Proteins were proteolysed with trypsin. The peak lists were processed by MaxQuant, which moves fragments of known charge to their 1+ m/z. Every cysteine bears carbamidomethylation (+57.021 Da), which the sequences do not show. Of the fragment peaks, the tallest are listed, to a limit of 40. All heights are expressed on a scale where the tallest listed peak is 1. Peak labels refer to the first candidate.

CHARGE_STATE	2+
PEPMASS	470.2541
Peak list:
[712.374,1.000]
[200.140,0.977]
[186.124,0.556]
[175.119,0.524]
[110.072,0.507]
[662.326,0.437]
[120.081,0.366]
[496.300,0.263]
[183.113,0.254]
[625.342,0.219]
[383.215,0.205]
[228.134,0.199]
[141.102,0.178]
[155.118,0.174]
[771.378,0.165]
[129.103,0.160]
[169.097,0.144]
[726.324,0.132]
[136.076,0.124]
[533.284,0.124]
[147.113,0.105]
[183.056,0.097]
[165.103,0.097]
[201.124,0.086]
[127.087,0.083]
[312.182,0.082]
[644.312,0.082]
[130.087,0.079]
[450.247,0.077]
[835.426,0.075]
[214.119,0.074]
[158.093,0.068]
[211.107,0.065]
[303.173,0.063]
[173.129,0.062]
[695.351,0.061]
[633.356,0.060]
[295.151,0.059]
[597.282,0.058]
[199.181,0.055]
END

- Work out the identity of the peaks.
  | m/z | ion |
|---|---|
| 175.119 | y1 |
| 312.182 | y2 |
| 383.215 | y3 |
| 496.300 | y4 |
| 625.342 | y5 |
| 712.374 | y6 |
| 228.134 | b2 |
| 158.093 | y1-NH3 |
| 295.151 | y2-NH3 |
| 695.351 | y6-NH3 |
| 211.107 | b2-NH3 |
| 200.140 | a2 |
| 173.129 | internal-LS-CO |
| 183.113 | internal-LS-H2O |
| 201.124 | internal-LS |
| 110.072 | imm H |

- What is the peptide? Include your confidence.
  1. NLSELAHR [secure]